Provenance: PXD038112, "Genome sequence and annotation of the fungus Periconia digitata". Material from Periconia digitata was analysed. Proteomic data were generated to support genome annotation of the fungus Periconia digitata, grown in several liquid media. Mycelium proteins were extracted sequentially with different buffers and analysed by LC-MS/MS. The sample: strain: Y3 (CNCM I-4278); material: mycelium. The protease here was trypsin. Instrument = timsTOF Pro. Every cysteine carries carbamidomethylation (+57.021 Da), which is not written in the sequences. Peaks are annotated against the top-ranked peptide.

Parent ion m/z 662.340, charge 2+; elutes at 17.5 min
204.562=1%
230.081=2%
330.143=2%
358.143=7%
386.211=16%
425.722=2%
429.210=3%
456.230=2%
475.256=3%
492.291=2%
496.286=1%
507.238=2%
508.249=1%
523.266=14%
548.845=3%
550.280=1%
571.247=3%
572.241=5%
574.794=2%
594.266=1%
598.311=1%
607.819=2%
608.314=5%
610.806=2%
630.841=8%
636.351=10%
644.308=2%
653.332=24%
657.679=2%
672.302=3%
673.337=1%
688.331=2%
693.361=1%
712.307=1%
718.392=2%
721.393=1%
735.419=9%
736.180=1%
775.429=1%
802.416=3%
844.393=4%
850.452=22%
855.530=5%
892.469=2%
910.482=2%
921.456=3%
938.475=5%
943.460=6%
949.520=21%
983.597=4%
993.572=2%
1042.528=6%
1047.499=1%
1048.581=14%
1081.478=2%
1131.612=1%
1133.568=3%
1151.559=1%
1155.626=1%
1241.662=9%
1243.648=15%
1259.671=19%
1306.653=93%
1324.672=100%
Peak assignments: y3 +PNR = 386.211; y4 +H = 523.266; y5 +L = 636.351; y6 +V = 735.419; y7 +D = 850.452; y7^2 = 425.722; y8 +V = 949.520; y8^2 = 475.256; y9 +V = 1048.581; y10^2 +M(ox) = 598.311; b6 = 688.331; b8 +LH = 938.475; y6-17 = 718.392; y10-64 = 1131.612; b3-17 = 358.143; b4-18 = 456.230; b5-18 = 571.247; b5-17 = 572.241; b8-17 = 921.456; precursor-18^2 = 653.332
Leading candidate: QM(ox)VVDVLHPNR - very strong, 99%
Formula: C56H94N18O17S
Calculated mass: 1322.6765 Da
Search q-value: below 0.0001
Protein match: 40S ribosomal protein S24 (PDIGIT_LOCUS7551, A0A9W4XN15)
Position in protein: 23-33
Precursor neutral mass: 1322.665 Da